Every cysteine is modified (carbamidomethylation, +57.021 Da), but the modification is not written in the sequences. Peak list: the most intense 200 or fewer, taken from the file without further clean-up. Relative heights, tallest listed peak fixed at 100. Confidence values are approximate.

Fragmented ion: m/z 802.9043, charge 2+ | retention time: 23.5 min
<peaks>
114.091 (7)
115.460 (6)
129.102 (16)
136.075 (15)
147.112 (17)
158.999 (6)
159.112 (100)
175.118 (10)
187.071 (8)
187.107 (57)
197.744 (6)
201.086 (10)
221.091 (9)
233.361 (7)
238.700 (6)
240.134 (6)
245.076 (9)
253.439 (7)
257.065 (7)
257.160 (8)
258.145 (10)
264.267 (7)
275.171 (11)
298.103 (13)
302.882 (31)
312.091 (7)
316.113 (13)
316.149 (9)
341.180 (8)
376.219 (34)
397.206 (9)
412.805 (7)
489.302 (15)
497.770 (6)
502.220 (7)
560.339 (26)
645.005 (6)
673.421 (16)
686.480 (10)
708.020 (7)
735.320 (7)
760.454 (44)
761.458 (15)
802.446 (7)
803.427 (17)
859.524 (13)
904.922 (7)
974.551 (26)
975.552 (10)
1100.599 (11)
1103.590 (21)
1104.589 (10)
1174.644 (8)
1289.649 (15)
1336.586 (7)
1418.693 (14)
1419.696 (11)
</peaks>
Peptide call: SVEDAQ[Deamidated]DVSLALTQK
Confidence: confident
Other candidates: none close
Formula: C67H113N17O28 | Precursor error: -0.0 ppm | Cleavages seen: 12 of 14 | Protein: Collagen alpha-3(VI) chain (Col6a3, E9PWQ3) | Protein positions: 1752-1766 | Protein's organism: Mus musculus | Order not shown by the fragments: S1-V2, D4-A5
Assignments:
ion	m/z
y1-H2O	129.102
y1	147.112
a2	159.112
int DA	187.071
b2	187.107
int AQ[Deamidated]	201.086
int ED	245.076
y2-H2O	257.160
y2-NH3	258.145
y2	275.171
int EDA-H2O	298.103
int EDA	316.113
b3	316.149
y3	376.219
y4	489.302
b5	502.220
y5	560.339
y6	673.421
y7	760.454
y7 13C	761.458
y8	859.524
y9	974.551
y9 13C	975.552
y10	1103.590
y10 13C	1104.589
y12	1289.649
y13	1418.693
y13 13C	1419.696

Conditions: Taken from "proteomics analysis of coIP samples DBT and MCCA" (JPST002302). Biological source: Mus musculus. Sample details: treatment: IgG control pull-down. The protein sample was treated with trypsin for digestion. Instrument: Q Exactive, HCD.